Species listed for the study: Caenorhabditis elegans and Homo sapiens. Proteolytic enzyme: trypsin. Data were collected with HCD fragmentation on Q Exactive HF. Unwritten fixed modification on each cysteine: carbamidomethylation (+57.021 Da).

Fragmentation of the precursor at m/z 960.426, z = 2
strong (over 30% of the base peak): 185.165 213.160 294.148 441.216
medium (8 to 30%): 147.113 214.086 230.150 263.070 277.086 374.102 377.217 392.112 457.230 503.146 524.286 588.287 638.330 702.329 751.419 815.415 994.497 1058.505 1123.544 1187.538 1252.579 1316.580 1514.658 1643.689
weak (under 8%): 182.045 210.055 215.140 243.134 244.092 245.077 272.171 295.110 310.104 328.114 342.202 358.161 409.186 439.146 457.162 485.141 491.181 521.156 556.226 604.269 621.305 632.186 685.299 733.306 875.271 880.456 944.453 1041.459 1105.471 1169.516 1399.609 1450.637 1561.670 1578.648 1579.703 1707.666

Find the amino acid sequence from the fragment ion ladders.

A neutral mass of 1918.837 Da follows from the precursor at m/z 960.426 with charge 2+.

y ions in order from the C-terminus, measured from water plus a proton (19.018):
y1 147.113: +128.095 = K
y2 294.148: +147.035 = M(+15.99)
y3 441.216: +147.068 = F
y4 588.287: +147.071 = F
y5 702.329: +114.042 = N
y6 815.415: +113.086 = L/I
y7 944.453: +129.038 = E
y8 1058.505: +114.052 = N
y9 1187.538: +129.033 = E
y10 1316.580: +129.042 = E
y12 1578.648: +262.068 = possibly D + M(+15.99), or M + M
Delta (MH+ - last y): 341.20 = residues left unassigned

b series (read from the N-terminus; start 1.007, a proton):
b2 213.160: +212.153 = possibly L/I + V
b3 342.202: +129.042 = E
b4 457.230: +115.028 = D
b5 604.269: +147.039 = M(+15.99)
b6 733.306: +129.037 = E

Result: [gap 212.153]EDM[Oxidation]EENELNFFM[Oxidation]K, incomplete where a mass is shown. L is written for L/I.

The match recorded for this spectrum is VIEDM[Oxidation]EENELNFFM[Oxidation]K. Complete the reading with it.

VI accounts for the 212.153 gap (calc. 212.152).
The whole peptide comes to 1918.833 Da, against 1918.837 measured.

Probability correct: 0.99
Annotation: 147.113 y1, 294.148 y2, 441.216 y3, 588.287 y4, 702.329 y5, 815.415 y6, 944.453 y7, 1058.505 y8, 1187.538 y9, 1316.580 y10, 1578.648 y12, 213.160 b2, 342.202 b3, 457.230 b4, 604.269 b5, 733.306 b6, 230.150 y2-CH4SO, 377.217 y3-CH4SO, 524.286 y4-CH4SO, 638.330 y5-CH4SO, 685.299 y5-NH3, 751.419 y6-CH4SO, 880.456 y7-CH4SO, 994.497 y8-CH4SO, 1041.459 y8-NH3, 1123.544 y9-CH4SO, 1169.516 y9-H2O, 1252.579 y10-CH4SO, 1643.689 y13-CH4SO, 185.165 a2, 215.140 internal IE-CO, 243.134 internal IE, 244.092 internal EN, 245.077 internal ED, 263.070 internal DM[Oxidation], 277.086 internal M[Oxidation]E, 295.110 internal FM[Oxidation], 358.161 internal IED, 374.102 internal EDM[Oxidation]-H2O, 392.112 internal EDM[Oxidation], 409.186 internal NFF, 521.156 internal EDM[Oxidation]E, 556.226 internal NFFM[Oxidation]